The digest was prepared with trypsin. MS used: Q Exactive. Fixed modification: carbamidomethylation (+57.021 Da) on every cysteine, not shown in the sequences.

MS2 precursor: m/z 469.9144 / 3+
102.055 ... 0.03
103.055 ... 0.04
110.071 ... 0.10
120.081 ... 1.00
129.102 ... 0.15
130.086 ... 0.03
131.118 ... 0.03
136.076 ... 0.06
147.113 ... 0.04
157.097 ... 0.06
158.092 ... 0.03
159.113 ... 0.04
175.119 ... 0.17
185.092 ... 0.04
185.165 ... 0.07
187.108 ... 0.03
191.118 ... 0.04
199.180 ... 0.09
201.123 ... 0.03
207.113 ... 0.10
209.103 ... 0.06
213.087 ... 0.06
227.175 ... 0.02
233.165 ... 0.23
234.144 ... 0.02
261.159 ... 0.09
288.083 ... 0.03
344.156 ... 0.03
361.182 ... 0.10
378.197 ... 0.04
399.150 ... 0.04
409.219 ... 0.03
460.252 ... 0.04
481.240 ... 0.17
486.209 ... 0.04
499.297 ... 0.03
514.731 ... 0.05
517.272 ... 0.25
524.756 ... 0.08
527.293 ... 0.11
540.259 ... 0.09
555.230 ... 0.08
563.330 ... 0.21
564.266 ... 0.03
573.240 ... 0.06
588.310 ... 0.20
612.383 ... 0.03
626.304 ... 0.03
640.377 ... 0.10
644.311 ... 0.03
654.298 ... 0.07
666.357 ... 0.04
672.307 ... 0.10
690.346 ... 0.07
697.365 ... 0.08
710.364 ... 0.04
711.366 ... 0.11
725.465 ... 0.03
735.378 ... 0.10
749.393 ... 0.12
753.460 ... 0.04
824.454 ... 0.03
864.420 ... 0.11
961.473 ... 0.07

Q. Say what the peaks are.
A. imm(F) at 120.081, a2 at 233.165, y4 at 563.330, y8(2+) at 481.240, y1 at 175.119, y6 at 749.393, y7 at 864.420, b2 at 261.159, y9(2+) at 524.756, y8 at 961.473, int(SP-CO) at 157.097, int(PD) at 213.087, imm(Y) at 136.076, int(SP) at 185.092, int(PDGE) at 399.150, int(VS-CO) at 159.113, y1-NH3 at 158.092, imm(E) at 102.055, int(VS) at 187.108

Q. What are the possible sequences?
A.
1) FLVSPDGEPYKR 0.99

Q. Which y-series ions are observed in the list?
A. y1, y4, y6, y7, y8 and y9.

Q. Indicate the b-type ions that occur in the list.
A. b2.